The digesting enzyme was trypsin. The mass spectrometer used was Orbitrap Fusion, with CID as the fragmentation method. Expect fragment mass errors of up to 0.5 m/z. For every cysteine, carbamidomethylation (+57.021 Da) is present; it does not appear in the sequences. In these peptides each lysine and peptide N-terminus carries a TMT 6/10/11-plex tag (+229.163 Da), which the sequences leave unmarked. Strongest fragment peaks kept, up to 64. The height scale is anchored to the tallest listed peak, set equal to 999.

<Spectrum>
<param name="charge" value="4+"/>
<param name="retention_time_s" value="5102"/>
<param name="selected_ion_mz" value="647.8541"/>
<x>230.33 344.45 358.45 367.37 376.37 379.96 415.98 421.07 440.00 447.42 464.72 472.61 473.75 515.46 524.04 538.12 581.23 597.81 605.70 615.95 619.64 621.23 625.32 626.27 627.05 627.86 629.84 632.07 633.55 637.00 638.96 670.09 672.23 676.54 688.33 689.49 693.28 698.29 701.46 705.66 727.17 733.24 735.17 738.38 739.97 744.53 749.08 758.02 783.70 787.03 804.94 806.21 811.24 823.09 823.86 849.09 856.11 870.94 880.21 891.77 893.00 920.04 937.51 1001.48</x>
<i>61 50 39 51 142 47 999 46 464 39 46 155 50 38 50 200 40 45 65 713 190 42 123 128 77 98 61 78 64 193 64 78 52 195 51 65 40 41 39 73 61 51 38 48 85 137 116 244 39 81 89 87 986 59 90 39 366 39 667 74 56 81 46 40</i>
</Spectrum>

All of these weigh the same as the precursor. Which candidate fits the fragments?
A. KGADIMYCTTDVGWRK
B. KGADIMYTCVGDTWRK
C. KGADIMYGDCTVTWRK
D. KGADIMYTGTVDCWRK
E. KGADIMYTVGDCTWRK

The answer is D.

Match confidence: 99%
Interpreted peaks:
376.37 y1+
440.00 y4++
676.54 y9++
758.02 y10++
823.86 y11++
880.21 y12++
937.51 y13++
1001.48 y15++
415.98 b4++
472.61 b5++
538.12 b6++
670.09 b8++
856.11 b12++
701.46 y3-NH3+
739.97 b10-H2O++
619.64 b7++ or y13-H2O+++
626.27 y8++ or b2-H2O+
749.08 b10++ or y10-H2O++